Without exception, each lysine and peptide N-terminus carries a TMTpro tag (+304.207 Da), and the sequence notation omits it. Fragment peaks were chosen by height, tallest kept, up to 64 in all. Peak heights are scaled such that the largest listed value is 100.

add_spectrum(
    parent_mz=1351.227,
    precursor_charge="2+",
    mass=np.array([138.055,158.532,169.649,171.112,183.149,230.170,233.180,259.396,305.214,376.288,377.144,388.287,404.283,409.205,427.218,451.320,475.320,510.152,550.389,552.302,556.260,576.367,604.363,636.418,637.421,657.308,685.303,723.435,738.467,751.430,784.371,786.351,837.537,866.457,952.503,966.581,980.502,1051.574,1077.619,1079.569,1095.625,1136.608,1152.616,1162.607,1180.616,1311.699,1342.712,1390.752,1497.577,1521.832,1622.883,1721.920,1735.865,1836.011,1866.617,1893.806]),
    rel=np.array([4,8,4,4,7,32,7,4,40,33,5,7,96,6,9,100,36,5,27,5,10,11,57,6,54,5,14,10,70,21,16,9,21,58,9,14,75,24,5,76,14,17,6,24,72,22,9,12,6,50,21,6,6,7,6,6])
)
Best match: VAEFN(deam)NVTPLSEEEVTSVK (confident)
Chemical formula: C107[13C]14H195N23[15N]4O41
Bond coverage: 16 of 18
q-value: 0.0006
Source protein: Microtubule-associated protein 4 (Map4, P27546)
Location: 496-514
Measured neutral mass: 2700.439 Da
Annotated peaks: cleaved tag 305.214; a1 376.288; internal FN(deam)N 377.144; b1 404.283; internal PLSE 427.218; y1 451.320; b2 475.320; y2 550.389; internal PLSEE 556.260; a3 576.367; b3 604.363; y3 637.421; internal PLSEEE 685.303; a4 723.435; y4 738.467; b4 751.430; y5 837.537; b5 866.457; a6 952.503; y6 966.581; b6 980.502; a7 1051.574; y7-H2O 1077.619; b7 1079.569; y7 1095.625; a8 1152.616; b8-H2O 1162.607; b8 1180.616; y9 1311.699; precursor-NH3 2+ 1342.712; b10 1390.752; y11 1521.832; y12 1622.883; b13 1735.865

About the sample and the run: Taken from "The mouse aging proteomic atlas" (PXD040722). This one is from Mus musculus. The sample: strain: C57BL/6J; genotype: wild type; mixed in run: ages 6, 15, 24 and 30 months. Proteins were subjected to digestion with trypsin. The measurements were made on Orbitrap Fusion Lumos.